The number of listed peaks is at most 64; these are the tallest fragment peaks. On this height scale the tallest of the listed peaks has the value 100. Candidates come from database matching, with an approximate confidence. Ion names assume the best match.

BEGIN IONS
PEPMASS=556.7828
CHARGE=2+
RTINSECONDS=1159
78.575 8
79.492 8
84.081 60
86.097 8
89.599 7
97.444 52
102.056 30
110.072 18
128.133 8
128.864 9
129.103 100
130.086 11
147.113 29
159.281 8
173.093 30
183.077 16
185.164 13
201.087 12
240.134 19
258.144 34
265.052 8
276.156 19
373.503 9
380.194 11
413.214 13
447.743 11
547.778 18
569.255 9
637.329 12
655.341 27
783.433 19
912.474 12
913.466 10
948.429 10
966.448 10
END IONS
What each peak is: 129.10 [y1-H2O] | 84.08 [Imm-K-NH3] | 258.14 [y2-H2O] | 102.06 [a1] | 173.09 [a2] | 147.11 [y1] | 655.34 [y5] | 276.16 [y2] | 783.43 [y6] | 110.07 [Imm-H] | 547.78 [precursor-H2O 2+] | 183.08 [b2-H2O] | 413.21 [y3] | 912.47 [y7] | 201.09 [b2] | 637.33 [y5-H2O] | 380.19 [ELH internal] | 447.74 [y7-H2O 2+] | 130.09 [y1-NH3] | 948.43 [b8-H2O] | 966.45 [b8] | 569.26 [b5-H2O] | 86.10 [Imm-L/I]
Likeliest peptide: EAEKELHEK (confidence 99%)
Modified residues: none
Intensity explained: 77%
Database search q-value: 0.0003
Observed mass: 1111.551 Da
Stretches of unproven order: E1-A2, E5-L6

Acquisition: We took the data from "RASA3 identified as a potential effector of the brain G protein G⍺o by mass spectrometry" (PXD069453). In terms of species, the sample is from Mus musculus. Experimental condition: material: whole brain lysate immunoprecipitate; treatment: control IgG IP; extract: gel plug in-gel tryptic digest. enzyme=trypsin. Spectra were acquired by HCD fragmentation; the instrument was Q Exactive Plus.